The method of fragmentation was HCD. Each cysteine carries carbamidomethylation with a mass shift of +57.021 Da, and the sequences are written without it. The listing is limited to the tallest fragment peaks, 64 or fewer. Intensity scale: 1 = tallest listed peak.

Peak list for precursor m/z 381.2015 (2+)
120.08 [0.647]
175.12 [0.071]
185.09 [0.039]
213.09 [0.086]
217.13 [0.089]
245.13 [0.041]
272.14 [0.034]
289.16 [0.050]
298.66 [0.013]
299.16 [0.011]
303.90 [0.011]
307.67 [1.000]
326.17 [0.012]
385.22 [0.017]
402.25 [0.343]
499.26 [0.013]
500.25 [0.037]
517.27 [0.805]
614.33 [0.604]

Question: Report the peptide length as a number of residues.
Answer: 6 residues in total.

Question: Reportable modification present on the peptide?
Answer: No, none.

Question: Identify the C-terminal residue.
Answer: Arginine, R.

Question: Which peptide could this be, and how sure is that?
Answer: FPDLNR (prob. 99%)

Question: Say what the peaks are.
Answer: 307.67 is y5++; 517.27 is y4; 120.08 is immonium F; 614.33 is y5; 402.25 is y3; 217.13 is a2; 213.09 is internal-PD; 175.12 is y1; 289.16 is y2; 245.13 is b2; 185.09 is internal-PD-CO; 500.25 is y4-NH3; 272.14 is y2-NH3; 385.22 is y3-NH3; 499.26 is y4-H2O; 298.66 is y5-H2O++; 326.17 is internal-PDL; 299.16 is y5-NH3++

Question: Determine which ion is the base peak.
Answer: The ion at m/z 307.67 is y5++, corresponding to the last 5 residues (PDLNR), charge 2+.

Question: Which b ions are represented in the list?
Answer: b2.

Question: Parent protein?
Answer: Serine/threonine-protein kinase ATR (ATR, Q13535), residues 984 to 989; it is shared, with other genes numbering 2.

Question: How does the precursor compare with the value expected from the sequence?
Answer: Compared with the calculated m/z (381.2007), the error amounts to +2.2 ppm.